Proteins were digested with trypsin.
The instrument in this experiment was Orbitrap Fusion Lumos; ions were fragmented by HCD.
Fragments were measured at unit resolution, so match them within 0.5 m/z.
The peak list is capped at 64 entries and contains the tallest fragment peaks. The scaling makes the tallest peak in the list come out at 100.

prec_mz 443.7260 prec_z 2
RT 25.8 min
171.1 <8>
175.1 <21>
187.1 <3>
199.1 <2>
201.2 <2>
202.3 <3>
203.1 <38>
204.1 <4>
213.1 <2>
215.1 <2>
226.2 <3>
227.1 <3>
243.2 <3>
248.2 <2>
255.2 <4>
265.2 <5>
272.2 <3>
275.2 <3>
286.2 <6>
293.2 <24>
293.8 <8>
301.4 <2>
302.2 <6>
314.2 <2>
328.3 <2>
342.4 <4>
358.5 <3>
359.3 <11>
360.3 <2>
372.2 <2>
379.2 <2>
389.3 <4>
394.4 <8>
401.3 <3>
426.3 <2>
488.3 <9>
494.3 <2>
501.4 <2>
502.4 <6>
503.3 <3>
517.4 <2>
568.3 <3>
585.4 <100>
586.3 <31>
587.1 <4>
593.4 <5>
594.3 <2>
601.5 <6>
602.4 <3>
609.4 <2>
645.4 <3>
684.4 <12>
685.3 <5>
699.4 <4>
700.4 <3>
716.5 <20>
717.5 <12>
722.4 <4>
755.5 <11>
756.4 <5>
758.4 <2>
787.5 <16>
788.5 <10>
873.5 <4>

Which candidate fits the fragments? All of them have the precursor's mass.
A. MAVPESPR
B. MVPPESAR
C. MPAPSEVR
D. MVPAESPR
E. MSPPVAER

Answer: A
Matched b and y ions stand at 11 for A, 3 for B, 4 for C, 6 for D and 3 for E.

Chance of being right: 0.99
Annotation: y5 585.4, b2 203.1, y5 13C 586.3, y5(2+) 293.2, y1 or a2 175.1, y6 684.4, y7 755.5, y3 359.3, y4 488.3, b3 302.2, y6 13C 685.3, y7 13C 756.4, y2-17 255.2, y5-17 568.3, y2 272.2, y3 13C 360.3